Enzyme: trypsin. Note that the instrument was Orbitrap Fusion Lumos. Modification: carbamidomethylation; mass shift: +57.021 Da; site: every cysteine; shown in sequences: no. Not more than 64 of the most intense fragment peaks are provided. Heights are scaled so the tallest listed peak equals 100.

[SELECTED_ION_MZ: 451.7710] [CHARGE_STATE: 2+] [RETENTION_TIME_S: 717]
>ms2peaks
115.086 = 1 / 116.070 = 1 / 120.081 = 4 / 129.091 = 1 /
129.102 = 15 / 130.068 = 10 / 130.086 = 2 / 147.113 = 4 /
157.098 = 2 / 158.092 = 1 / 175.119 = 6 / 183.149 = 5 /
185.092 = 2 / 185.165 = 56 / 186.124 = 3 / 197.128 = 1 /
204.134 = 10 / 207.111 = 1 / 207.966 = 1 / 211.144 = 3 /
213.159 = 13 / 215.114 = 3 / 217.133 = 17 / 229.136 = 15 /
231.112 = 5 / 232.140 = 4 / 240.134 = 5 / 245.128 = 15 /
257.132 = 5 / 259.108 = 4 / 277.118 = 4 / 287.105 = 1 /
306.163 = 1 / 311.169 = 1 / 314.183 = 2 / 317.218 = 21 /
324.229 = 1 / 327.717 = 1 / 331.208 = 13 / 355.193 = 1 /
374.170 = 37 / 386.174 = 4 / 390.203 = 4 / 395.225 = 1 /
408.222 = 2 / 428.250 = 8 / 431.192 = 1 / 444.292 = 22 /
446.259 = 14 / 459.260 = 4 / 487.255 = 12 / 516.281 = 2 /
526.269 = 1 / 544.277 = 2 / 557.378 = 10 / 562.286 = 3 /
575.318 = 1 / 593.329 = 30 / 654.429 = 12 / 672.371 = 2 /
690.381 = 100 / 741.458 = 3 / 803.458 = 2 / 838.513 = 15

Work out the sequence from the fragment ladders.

From precursor m/z 451.7710 and charge 2+, the neutral mass comes to 901.527 Da.

y-ion ladder, read starting at the C-terminus, from H2O plus a proton (19.018):
y1 147.113: +128.095 = K
y2 204.134: +57.021 = G
y3 317.218: +113.084 = L/I
y4 446.259: +129.041 = E
y5 593.329: +147.070 = F
y6 690.381: +97.052 = P
y7 803.458: +113.077 = L/I
Mass difference, last y ion to MH+: 99.08 = V

The peptide that matches is VLPFELGK, with a calculated mass of 901.527 Da. Caveat: nothing in these steps tells L from I.

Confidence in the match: secure
What each peak is:
- 147.11: y1
- 204.13: y2
- 317.22: y3
- 446.26: y4
- 593.33: y5
- 690.38: y6
- 803.46: y7
- 213.16: b2
- 129.10: y1-H2O
- 130.09: y1-NH3
- 186.12: y2-H2O
- 428.25: y4-H2O
- 575.32: y5-H2O
- 672.37: y6-H2O
- 185.17: a2
- 183.15: int(LP-CO)
- 211.14: int(LP)
- 217.13: int(PF-CO)
- 245.13: int(PF)
- 259.11: int(FE-H2O)
- 277.12: int(FE)
- 374.17: int(PFE)
- 390.20: int(FEL)
- 487.26: int(LPFE)
- 544.28: int(PFELG)
- 120.08: imm F